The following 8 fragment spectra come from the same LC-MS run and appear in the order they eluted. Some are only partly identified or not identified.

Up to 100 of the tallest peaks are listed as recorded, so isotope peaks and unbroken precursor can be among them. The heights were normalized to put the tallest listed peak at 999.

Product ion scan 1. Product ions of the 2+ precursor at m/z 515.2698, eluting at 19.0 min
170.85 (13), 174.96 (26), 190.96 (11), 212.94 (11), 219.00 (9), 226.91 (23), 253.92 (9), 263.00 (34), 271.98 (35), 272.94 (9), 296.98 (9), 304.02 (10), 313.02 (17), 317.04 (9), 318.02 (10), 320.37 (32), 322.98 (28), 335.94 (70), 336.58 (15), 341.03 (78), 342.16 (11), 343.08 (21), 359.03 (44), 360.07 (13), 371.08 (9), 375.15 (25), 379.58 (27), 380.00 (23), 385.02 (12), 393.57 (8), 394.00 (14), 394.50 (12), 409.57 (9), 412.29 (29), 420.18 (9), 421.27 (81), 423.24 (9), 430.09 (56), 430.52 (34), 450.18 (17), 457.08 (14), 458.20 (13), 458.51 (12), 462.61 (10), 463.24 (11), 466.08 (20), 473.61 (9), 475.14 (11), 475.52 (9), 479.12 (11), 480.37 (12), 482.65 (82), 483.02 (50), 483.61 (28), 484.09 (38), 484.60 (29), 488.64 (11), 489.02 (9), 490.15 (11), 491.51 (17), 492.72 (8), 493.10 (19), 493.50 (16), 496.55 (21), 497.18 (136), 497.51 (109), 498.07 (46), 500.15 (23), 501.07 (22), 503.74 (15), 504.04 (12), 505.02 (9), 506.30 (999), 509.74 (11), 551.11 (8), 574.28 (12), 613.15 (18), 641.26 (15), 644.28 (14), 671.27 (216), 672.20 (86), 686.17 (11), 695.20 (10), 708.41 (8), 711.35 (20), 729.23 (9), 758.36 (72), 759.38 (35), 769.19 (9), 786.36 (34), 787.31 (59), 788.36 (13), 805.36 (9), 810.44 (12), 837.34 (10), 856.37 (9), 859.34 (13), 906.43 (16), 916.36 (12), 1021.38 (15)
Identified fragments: none
Top candidate: not identified

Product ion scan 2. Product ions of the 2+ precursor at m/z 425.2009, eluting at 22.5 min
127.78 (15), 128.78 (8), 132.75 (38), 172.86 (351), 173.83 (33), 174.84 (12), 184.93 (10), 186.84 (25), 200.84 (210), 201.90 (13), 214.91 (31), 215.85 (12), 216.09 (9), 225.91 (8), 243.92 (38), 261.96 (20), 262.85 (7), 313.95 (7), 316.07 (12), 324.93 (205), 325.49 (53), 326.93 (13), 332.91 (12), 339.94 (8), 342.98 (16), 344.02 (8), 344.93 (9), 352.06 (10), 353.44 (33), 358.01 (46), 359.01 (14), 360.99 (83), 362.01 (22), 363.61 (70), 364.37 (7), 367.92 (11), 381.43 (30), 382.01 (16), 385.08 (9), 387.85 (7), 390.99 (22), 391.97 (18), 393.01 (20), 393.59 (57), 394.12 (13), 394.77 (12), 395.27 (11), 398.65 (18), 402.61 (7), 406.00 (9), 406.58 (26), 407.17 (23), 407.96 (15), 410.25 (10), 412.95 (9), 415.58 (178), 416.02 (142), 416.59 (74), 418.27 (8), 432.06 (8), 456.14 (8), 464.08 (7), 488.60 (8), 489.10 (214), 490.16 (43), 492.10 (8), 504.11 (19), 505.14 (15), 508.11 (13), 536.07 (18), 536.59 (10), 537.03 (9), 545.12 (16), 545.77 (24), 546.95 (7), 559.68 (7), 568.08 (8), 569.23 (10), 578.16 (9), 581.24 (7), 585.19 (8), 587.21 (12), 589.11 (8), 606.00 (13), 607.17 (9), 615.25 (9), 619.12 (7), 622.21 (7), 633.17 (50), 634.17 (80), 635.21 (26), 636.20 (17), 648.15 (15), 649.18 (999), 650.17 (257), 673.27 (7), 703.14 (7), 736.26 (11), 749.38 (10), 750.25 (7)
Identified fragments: 243.92: y2 +PK, 358.01: y3 +N, 489.10: y4 +M, 649.18: y5 +C(+57.02), 324.93: y5++, 200.84: b2 +SL, 360.99: b3 +C(+57.02), 172.86: a2, 416.02: precursor-H2O++, 359.01: y3 13C, 362.01: b3 13C, 490.16: y4 13C, 650.17: y5 13C
Top candidate: SLC(+57.02)MNPK
Conf.: 60%
Next best: another sequence or form [40%]

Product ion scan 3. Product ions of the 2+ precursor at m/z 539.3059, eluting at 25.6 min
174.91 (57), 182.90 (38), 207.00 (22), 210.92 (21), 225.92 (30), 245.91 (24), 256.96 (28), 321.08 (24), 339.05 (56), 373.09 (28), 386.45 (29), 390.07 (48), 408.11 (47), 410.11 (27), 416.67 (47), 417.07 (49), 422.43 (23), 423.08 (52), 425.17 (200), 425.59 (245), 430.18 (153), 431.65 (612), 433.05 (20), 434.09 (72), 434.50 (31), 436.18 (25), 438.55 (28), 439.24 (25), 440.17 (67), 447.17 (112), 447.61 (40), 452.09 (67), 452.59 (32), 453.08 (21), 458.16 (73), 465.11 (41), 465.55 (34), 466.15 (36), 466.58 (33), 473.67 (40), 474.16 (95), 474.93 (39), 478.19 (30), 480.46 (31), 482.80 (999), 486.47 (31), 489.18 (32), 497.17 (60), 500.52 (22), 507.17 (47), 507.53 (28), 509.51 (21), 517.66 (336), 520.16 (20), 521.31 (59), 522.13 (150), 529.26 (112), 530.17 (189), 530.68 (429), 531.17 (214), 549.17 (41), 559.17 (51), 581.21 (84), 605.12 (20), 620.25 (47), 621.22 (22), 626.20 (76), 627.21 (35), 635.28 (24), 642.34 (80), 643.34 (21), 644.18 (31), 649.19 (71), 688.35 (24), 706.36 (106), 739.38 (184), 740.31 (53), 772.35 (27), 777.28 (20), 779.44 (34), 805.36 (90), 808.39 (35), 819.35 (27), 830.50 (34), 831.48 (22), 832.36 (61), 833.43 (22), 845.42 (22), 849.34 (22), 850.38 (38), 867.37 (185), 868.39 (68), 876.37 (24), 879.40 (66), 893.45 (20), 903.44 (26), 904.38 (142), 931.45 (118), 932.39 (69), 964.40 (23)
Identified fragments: 497.17: y4, 626.20: y5 +E, 739.38: y6 +L, 867.37: y7 +Q, 964.40: y8 +P, 482.80: y8++, 339.05: b3 +LPQ, 581.21: b5 +LE, 832.36: b7 +NH, 931.45: b8 +V, 849.34: y7-H2O, 850.38: y7-NH3, 425.17: y7-H2O++, 321.08: b3-H2O, 530.68: precursor-H2O++, 531.17: precursor-NH3++, 627.21: y5 13C, 740.31: y6 13C, 833.43: b7 13C, 868.39: y7 13C, 932.39: b8 13C
Top candidate: LPQLENHVK
Conf.: 90%
Error: -0.6 ppm
Backbone bonds with an ion: 7 of 8

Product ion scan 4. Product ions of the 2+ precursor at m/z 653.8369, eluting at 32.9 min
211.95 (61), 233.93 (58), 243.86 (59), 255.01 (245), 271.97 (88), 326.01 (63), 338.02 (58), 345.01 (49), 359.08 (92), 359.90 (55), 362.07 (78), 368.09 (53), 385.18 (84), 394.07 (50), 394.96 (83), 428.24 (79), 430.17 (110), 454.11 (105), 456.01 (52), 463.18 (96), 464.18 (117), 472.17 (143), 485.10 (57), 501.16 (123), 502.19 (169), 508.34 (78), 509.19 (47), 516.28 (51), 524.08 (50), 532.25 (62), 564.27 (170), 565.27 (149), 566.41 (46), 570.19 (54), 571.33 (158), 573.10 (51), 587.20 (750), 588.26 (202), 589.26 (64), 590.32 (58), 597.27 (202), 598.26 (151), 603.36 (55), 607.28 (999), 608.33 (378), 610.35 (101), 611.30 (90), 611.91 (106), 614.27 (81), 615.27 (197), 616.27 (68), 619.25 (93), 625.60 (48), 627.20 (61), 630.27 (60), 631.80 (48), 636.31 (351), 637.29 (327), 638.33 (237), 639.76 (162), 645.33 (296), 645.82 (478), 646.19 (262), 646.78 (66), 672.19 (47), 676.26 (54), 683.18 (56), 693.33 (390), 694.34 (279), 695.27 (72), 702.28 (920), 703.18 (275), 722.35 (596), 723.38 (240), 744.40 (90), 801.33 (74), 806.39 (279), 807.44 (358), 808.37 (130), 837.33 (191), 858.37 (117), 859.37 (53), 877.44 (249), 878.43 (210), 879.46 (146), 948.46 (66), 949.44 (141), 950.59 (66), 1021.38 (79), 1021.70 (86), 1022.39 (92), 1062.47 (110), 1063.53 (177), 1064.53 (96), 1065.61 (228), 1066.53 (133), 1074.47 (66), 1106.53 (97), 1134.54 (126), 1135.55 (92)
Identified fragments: none
Top candidate: no reliable match

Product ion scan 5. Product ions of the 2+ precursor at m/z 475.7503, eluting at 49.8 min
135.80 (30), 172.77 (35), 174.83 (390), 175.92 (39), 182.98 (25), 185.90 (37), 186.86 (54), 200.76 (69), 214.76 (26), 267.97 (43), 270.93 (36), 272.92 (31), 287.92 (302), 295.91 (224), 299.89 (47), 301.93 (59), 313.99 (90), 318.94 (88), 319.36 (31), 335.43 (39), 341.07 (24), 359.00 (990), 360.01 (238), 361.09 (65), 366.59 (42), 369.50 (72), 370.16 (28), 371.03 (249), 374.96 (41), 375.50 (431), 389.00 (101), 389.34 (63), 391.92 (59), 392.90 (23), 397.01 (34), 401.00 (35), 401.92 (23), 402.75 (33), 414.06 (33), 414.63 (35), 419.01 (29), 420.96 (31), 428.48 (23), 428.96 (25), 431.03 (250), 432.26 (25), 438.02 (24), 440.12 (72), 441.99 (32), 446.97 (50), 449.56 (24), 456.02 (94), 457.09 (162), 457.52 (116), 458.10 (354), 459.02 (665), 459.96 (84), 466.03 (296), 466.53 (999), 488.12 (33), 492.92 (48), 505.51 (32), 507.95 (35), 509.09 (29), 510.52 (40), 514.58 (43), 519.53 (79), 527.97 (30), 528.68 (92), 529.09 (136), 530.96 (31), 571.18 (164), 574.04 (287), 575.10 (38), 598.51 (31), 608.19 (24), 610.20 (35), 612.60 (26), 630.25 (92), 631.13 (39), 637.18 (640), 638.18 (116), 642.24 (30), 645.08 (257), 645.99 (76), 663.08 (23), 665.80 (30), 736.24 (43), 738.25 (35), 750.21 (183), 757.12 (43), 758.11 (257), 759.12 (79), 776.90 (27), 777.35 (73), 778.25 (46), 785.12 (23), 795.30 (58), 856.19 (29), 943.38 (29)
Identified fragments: 174.83: y1 +R, 287.92: y2 +L, 359.00: y3 +A, 637.18: y5 +YD, 318.94: y5++, 750.21: y6 +L, 375.50: y6++, 313.99: b3 +EAL, 663.08: b6 +YDA, 270.93: y2-NH3, 341.07: y3-H2O, 456.02: y4-H2O, 457.09: y4-NH3, 182.98: b2-H2O, 295.91: b3-H2O, 459.02: b4-H2O, 574.04: b5-H2O, 645.08: b6-H2O, 758.11: b7-H2O, 466.53: precursor-H2O++, 135.80: Y immonium, 360.01: y3 13C, 459.96: b4-H2O 13C, 575.10: b5-H2O 13C, 638.18: y5 13C, 645.99: b6-H2O 13C, 759.12: b7-H2O 13C
Top candidate: EALYDALR
Conf.: 45%
Next best: another sequence or form [55%]

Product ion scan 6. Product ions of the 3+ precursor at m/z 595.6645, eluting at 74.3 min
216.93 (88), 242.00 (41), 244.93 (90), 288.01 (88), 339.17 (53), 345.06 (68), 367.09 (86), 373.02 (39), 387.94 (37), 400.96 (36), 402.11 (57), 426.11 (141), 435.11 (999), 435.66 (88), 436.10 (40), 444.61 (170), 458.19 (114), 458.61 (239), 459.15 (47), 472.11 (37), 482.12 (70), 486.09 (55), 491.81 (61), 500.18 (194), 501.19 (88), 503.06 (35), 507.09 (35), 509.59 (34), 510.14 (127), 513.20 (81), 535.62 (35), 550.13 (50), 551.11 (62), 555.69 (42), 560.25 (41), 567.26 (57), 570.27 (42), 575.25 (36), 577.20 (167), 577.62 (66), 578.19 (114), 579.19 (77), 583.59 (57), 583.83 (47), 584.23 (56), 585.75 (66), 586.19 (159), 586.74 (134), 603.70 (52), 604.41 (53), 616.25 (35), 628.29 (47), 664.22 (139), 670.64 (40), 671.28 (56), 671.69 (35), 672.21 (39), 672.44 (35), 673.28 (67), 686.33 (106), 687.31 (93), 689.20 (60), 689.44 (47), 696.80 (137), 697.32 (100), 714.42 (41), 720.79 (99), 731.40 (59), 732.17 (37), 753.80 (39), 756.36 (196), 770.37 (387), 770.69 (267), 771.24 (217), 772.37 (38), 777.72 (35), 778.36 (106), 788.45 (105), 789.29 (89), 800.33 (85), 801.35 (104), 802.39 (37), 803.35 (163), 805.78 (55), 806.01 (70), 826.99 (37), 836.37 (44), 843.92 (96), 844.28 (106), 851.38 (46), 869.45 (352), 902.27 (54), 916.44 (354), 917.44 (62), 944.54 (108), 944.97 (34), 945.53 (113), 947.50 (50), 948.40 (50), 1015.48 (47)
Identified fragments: 458.19: y4, 869.45: y9, 435.11: y9++, 491.81: y10++ +L, 803.35: b8, 916.44: b9 +L, 458.61: b9++, 664.22: b14++, 720.79: b15++ +I, 756.36: b16++ +A, 917.44: b9 13C
Top candidate: AVHGAGFYLPGSGLIAVR
Conf.: 95%
Error: -0.9 ppm
Backbone bonds with an ion: 5 of 17

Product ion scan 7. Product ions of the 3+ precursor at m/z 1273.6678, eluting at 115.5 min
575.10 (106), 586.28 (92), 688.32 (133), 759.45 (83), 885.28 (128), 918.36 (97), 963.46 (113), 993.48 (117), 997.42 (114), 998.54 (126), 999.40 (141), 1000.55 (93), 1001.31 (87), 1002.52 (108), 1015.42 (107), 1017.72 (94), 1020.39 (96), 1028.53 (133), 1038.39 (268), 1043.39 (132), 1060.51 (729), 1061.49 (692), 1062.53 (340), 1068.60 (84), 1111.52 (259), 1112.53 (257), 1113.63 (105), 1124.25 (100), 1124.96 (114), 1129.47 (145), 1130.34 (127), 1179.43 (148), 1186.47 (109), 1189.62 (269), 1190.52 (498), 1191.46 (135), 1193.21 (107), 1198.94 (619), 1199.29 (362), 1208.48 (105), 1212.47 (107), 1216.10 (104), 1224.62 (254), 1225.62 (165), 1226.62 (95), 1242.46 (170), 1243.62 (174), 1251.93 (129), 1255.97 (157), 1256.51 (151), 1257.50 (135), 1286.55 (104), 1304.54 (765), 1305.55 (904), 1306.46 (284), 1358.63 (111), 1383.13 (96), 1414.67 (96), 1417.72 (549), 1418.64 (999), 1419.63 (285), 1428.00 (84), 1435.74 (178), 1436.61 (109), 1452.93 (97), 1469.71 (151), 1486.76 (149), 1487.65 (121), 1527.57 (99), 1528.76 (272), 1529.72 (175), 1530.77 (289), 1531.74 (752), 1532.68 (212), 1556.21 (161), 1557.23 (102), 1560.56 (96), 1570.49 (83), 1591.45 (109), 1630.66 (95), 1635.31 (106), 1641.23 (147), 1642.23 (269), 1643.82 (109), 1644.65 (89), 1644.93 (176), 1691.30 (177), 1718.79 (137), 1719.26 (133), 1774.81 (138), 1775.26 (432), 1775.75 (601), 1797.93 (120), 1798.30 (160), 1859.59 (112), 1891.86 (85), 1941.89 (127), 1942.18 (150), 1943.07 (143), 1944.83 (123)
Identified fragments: none
Top candidate: unidentified

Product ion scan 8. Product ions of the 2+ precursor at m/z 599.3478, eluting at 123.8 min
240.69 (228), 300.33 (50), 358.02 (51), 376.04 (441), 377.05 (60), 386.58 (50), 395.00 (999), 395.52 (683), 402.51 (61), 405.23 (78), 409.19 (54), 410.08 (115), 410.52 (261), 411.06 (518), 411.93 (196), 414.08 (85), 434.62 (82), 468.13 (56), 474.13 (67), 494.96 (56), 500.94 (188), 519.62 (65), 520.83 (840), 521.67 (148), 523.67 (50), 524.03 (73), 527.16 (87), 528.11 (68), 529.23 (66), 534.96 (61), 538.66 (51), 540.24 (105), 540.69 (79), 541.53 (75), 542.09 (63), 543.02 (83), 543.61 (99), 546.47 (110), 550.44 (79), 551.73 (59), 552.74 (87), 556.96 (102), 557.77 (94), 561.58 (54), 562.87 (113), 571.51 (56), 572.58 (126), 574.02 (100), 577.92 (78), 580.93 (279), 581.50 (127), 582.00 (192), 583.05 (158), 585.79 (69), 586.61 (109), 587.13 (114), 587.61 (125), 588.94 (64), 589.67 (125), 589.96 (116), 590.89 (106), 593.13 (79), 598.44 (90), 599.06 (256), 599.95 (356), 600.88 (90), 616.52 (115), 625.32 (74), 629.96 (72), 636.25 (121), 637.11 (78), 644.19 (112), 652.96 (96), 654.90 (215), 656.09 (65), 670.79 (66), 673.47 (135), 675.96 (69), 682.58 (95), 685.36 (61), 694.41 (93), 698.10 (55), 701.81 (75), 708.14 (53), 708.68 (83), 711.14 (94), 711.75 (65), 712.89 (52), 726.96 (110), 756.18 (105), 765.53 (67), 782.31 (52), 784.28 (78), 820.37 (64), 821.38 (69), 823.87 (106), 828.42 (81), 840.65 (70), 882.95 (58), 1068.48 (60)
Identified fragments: none
Top candidate: unassigned

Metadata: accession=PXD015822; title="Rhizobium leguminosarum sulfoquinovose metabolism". Sample from Rhizobium cf. leguminosarum. Whole-cell lysates in SDS buffer, acetone precipitation, urea/thiourea resuspension, TCEP reduction, chloroacetamide alkylation, overnight trypsin digestion, C18 StageTip cleanup; label-free DDA on LTQ Orbitrap Elite. Recorded for this sample: material: whole cell lysate; treatment: sulfoquinovose. Digestion: trypsin. Instrument: LTQ Orbitrap Elite; fragmentation: CID. Fragments were measured at unit resolution, so match them within 0.5 m/z.